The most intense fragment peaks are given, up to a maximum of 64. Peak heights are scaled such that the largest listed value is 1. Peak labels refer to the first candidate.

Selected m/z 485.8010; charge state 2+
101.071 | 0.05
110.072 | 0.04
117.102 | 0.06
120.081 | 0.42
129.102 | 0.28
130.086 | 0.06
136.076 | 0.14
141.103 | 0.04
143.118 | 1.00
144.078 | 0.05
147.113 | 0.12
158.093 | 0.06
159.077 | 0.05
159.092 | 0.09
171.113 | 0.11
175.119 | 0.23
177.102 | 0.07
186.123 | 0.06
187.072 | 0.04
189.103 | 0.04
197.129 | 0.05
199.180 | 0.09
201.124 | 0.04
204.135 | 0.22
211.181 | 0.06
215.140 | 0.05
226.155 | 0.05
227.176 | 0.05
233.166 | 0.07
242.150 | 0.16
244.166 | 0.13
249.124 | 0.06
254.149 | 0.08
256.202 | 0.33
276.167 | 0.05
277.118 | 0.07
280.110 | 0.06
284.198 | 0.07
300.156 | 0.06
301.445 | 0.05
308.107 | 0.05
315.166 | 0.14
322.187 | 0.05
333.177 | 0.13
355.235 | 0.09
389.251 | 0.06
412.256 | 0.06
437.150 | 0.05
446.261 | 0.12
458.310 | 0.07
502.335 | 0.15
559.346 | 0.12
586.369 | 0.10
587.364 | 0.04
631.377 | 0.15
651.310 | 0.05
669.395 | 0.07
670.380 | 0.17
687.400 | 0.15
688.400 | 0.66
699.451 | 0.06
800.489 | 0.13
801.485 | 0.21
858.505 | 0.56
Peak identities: 147.11 -> y1 +K | 204.14 -> y2 +G | 333.18 -> y3 +E | 446.26 -> y4 +I | 559.35 -> y5 +L | 687.40 -> y6 +Q | 800.49 -> y7 +L | 171.11 -> b1 +(cam)-I | 284.20 -> b2 +L | 412.26 -> b3 +Q | 129.10 -> y1-H2O | 130.09 -> y1-NH3 | 186.12 -> y2-H2O | 315.17 -> y3-H2O | 669.40 -> y6-H2O | 670.38 -> y6-NH3 | 143.12 -> a1 | 256.20 -> a2 | 300.16 -> int. IEG | 355.24 -> int. LQL | 101.07 -> immonium Q
Top candidate: (cam)-ILQLIEGK (0.85)
Modifications: carbamidomethylation on the N-terminus | Mass error: +1.6 ppm | Matched intensity: 43% | Cleavages seen: 7 of 7 | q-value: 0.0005

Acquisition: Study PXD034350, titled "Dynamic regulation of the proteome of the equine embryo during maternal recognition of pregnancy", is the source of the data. The sample material stems from Equus caballus. Embryo samples concentrated on 10K Amicon filters, short SDS-PAGE, in-gel reduction, alkylation, LysC and trypsin digestion; nano-LC on a 50 cm C18 EasySpray column coupled to a Q Exactive HF-X, data-dependent acquisition, MaxQuant analysis. Conditions of this sample: material: embryo (conceptus). The proteins were cleaved with trypsin. Ions fragmented via HCD.